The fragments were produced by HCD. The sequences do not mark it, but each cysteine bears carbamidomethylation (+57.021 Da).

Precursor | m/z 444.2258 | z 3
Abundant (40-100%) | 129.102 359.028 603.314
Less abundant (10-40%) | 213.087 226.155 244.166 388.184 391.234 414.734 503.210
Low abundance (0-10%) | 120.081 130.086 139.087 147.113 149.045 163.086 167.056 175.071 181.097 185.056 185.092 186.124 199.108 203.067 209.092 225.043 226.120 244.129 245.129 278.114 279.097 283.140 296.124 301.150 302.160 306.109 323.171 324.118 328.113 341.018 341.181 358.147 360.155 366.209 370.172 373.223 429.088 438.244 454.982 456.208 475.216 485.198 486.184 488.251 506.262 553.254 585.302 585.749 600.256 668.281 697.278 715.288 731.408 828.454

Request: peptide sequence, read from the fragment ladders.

The neutral mass is 1329.656 Da for the 3+ precursor at m/z 444.2258.

Stepping through the y ions from the C-terminus, beginning from water plus a proton (19.018):
y1 147.113: +128.095 = K
y2 244.166: +97.053 = P
y3 391.234: +147.068 = F
y4 506.262: +115.028 = D
y5 603.314: +97.052 = P
y6 731.408: +128.094 = K
y7 828.454: +97.046 = P
Intact peptide (MH+) less the final y ion: 502.21 = a stretch of undetermined residues

b series, reading in from the N-terminus, initial value a proton (1.007):
b2 203.067: +202.060 = perhaps A + M, or D + S (order unknown)
b4 388.184: +185.117 = perhaps G + K (order unknown)
b5 503.210: +115.026 = D

Combined: (202.060 Da)(185.117 Da)DPKPDFPK. These steps give only the mass of each gap.

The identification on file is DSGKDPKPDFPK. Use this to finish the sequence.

202.060 Da is DS, whose residues add up to 202.059.
185.117 Da is GK, whose residues add up to 185.116.
Total: 1329.656 Da calculated, 1329.656 Da from the precursor.

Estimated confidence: 98%
Marked peaks: 120.08 = imm F, 129.10 = y1-H2O, 130.09 = y1-NH3, 147.11 = y1, 175.07 = a2, 185.06 = b2-H2O, 185.09 = DP-CO internal, 186.12 = GK internal, 203.07 = b2, 213.09 = DP internal, 226.16 = y2-H2O, 244.13 = KD internal, 244.17 = y2, 245.13 = FP internal, 301.15 = GKD internal, 302.16 = y5 2+, 341.18 = KDP internal, 360.16 = PDF internal, 366.21 = y6 2+, 370.17 = b4-H2O, 373.22 = y3-H2O, 388.18 = b4, 391.23 = y3, 414.73 = y7 2+, 475.22 = a5, 485.20 = b5-H2O, 486.18 = b5-NH3, 488.25 = y4-H2O, 503.21 = b5, 506.26 = y4, 585.30 = y5-H2O, 603.31 = y5, 731.41 = y6, 828.45 = y7